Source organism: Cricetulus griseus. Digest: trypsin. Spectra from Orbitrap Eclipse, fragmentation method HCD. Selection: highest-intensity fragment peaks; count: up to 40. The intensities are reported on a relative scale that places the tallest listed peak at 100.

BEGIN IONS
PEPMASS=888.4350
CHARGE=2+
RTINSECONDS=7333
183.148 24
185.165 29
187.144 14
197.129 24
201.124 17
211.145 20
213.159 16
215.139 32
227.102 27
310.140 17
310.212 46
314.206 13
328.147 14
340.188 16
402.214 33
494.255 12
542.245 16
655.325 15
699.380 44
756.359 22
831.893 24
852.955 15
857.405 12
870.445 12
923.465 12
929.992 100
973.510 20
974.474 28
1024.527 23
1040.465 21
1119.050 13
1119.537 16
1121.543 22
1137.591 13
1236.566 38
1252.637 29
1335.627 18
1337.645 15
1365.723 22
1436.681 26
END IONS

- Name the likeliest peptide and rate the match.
  LPETVDFGSMPSLHFV (99%)

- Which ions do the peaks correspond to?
  699.380 -> y6; 1236.566 -> y11; 402.214 -> y3; 974.474 -> y9; 1436.681 -> y13; 183.148 -> a2; 831.893 -> y15++; 1121.543 -> y10; 756.359 -> b14++; 211.145 -> b2; 1335.627 -> y12; 310.140 -> internal PET-H2O; 542.245 -> internal PETVD; 340.188 -> b3; 655.325 -> b6; 328.147 -> internal PET